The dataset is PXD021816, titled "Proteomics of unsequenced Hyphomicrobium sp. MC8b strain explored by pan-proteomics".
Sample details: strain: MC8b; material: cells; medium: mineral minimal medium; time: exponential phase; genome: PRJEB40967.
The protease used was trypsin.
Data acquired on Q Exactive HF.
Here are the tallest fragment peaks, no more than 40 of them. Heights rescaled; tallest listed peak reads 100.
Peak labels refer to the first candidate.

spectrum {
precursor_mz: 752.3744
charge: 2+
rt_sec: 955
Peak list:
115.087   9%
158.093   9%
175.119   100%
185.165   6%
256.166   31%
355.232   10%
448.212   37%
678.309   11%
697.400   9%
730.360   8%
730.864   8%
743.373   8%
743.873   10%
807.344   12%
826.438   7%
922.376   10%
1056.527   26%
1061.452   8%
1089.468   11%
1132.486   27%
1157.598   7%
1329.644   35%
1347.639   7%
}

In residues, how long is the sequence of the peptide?
Number of residues: 14.

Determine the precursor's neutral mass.
Result 1502.734 Da; calc: (m/z − 1.00728) × 2.

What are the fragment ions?
115.087 -> a2 | 158.093 -> y1-NH3 | 175.119 -> y1 | 256.166 -> b3 | 355.232 -> b4 | 448.212 -> y4 | 678.309 -> y6 | 697.400 -> b7 | 743.373 -> p-H2O^2 | 743.873 -> p-NH3^2 | 807.344 -> y7 | 826.438 -> b8 | 922.376 -> y8 | 1056.527 -> b10 | 1061.452 -> y9-NH3 | 1132.486 -> y10-NH3 | 1157.598 -> b11 | 1329.644 -> b13

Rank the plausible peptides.
AAIVARDETETGDR - 0.99